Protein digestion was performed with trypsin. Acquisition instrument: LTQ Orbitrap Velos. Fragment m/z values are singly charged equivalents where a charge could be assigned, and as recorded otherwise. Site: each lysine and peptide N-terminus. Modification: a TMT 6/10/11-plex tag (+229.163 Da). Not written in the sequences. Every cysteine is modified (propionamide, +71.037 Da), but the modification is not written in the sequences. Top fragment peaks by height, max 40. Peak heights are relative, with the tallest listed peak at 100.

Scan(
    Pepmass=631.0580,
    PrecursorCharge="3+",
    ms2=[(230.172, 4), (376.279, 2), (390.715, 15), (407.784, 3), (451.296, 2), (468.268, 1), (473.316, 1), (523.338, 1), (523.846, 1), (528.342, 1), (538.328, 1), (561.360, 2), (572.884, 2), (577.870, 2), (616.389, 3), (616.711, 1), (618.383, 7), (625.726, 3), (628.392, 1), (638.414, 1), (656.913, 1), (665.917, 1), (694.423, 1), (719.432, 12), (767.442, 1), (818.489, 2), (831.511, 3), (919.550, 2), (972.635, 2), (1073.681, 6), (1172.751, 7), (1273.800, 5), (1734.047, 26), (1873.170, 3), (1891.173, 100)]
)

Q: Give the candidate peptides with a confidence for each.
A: GKGLSATVTGGQK, 99%

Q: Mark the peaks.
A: 1891.173 is parent, 719.432 is y5, 618.383 is y4, 1172.751 is b8, 1073.681 is b7, 1273.800 is b9, 230.172 is tag ion, 407.784 is b4(2+), 376.279 is y1, 972.635 is b6, 577.870 is b8-18(2+), 561.360 is y3, 919.550 is y7, 665.917 is b10(2+), 628.392 is b9-18(2+), 694.423 is b11(2+), 656.913 is b10-18(2+), 528.342 is b7-18(2+)

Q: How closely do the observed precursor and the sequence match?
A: Error +0.8 ppm vs. calculated m/z 631.0575.

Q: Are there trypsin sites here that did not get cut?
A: Missed sites: 1, after K2.

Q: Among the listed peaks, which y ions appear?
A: y1, y3, y4, y5 and y7.

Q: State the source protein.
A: Myelin proteolipid protein (Plp1, P60202), residues 110 to 122.